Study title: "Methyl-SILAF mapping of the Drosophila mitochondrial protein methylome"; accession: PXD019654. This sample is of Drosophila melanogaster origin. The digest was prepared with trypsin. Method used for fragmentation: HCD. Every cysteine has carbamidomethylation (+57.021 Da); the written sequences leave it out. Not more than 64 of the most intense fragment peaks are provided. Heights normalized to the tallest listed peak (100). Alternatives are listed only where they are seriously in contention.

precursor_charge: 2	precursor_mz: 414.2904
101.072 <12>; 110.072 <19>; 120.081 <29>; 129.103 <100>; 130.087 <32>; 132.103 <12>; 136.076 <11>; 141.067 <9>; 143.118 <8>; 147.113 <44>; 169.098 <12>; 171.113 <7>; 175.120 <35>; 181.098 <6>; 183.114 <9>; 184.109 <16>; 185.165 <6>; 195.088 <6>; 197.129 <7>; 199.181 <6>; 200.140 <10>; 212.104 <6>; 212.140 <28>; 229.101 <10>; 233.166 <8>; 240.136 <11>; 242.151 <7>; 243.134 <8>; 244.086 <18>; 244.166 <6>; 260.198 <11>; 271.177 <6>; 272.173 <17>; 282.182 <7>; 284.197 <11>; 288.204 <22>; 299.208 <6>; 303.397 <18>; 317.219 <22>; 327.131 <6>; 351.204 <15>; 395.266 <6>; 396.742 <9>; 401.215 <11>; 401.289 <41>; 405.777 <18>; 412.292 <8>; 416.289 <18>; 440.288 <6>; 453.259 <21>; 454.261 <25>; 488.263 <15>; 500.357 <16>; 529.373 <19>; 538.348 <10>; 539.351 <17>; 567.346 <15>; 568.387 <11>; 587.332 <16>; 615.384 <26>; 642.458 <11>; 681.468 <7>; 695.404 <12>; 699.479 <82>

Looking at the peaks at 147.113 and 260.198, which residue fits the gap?
The distance between the peaks is 113.085, which fits the residue mass of leucine or isoleucine (L/I), 113.084.

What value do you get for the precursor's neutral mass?
Applying (m/z − 1.00728) × 2 yields 826.566 Da.

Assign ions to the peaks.
- y1-H2O, 129.103
- y7, 699.479
- y1, 147.113
- y1-NH3, 130.087
- y3, 317.219
- y5, 529.373
- y4, 416.289
- parent-NH3 2+, 405.777
- b2-NH3, 169.098
- y6, 642.458
- b6, 568.387
- y2, 260.198
- int. GIL, 284.197
- b4, 412.292
- b7, 681.468
- b3-NH3, 282.182
- b4-NH3, 395.266
- b3, 299.208

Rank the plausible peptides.
KGILVGLK (prob. 99%)